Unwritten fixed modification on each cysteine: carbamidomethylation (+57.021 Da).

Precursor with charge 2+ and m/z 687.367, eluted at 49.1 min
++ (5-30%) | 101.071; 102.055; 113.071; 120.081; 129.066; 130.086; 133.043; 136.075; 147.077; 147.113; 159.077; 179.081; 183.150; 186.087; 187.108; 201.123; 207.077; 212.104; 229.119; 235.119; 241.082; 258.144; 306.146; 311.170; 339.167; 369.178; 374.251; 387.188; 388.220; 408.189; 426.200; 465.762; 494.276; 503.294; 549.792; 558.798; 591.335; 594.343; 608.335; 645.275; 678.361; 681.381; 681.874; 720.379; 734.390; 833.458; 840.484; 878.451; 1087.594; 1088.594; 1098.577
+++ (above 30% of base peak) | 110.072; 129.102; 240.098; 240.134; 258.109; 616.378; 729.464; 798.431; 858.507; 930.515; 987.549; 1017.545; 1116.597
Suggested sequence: GTVEEEIIERAK (confident)
PTMs: none
Calculated monoisotopic mass: 1372.7198 Da
Explained intensity: 44%
Organism: Homo sapiens
Precursor neutral mass: 1372.719 Da
Residues the ladder does not order: G1-T2, R10-A11
Annotation: E immonium = 102.055; y1-H2O = 129.102; y1-NH3 = 130.086; y1 = 147.113; b2 = 159.077; y2-NH3 = 201.123; internal-VE = 229.119; b3-H2O = 240.134; b3 = 258.144; b4-H2O = 369.178; y3 = 374.251; b4 = 387.188; y8^2 = 494.276; y4 = 503.294; y9-H2O^2 = 549.792; y9^2 = 558.798; y10^2 = 608.335; y5 = 616.378; b6 = 645.275; prec-H2O^2 = 678.361; y6 = 729.464; y7 = 858.507; y8 = 987.549; y9-H2O = 1098.577; y9 = 1116.597

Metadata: The sample material stems from Homo sapiens. The proteins were cleaved with trypsin. Which fragmentation method? HCD.